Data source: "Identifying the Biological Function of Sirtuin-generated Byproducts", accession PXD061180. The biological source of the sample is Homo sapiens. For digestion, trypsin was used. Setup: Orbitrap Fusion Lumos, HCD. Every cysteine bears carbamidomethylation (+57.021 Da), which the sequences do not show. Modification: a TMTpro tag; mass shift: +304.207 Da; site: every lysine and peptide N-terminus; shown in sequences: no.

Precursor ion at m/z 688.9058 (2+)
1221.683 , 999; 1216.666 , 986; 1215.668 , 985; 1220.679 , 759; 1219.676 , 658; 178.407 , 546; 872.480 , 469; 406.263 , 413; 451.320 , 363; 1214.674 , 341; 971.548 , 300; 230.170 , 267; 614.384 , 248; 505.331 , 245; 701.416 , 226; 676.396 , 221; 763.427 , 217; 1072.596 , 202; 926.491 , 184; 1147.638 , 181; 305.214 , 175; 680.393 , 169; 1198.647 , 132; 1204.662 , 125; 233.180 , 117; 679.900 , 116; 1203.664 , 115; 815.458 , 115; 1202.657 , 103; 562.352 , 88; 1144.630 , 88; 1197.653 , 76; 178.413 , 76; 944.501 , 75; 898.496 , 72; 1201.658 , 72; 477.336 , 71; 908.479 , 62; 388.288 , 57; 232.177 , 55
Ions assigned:
intact tag	305.214
b1	406.263
y1	451.320
a2	477.336
b2	505.331
b3	562.352
y2	614.384
b4	676.396
parent-H2O++	679.900
parent-NH3++	680.393
y3	701.416
b5	763.427
y4	815.458
y5	872.480
a6	898.496
b6-H2O	908.479
b6	926.491
y6	971.548
ID: TVGNSYK
Confidence in the match: 0.99
Molecular formula: C49[13C]14H103N11[15N]4O18; Monoisotopic mass: 1375.7957 Da; Error: +1.0 ppm; Bonds covered: 6 of 6; Species: Homo sapiens; Neutral mass: 1375.797 Da; Cleavage: one end was not made by the enzyme; Order not shown by the fragments: none